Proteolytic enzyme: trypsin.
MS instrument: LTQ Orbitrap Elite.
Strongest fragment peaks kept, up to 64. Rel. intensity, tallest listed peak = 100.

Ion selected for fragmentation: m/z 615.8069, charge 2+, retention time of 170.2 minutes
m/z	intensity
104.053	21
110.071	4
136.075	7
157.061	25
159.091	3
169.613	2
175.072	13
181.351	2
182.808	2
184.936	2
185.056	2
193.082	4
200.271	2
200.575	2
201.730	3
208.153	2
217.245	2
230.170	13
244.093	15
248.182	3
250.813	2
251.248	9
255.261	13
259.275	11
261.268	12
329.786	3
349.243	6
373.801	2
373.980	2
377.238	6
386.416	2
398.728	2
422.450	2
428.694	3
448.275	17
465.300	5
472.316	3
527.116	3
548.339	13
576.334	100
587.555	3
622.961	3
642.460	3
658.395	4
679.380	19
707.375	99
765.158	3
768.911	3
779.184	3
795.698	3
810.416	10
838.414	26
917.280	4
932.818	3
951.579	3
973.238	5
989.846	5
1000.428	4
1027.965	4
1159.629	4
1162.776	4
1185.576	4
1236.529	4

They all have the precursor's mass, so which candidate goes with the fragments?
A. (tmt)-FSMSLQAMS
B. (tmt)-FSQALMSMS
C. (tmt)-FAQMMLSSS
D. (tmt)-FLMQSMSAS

Choice C, (tmt)-FAQMMLSSS.

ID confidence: confident, 98%
Explained peaks:
immonium M	104.053
y2-H2O	175.072
y2	193.082
whole tag	230.170
a1	349.243
b1	377.238
b2	448.275
a3	548.339
b3	576.334
a4	679.380
b4	707.375
a5	810.416
b5	838.414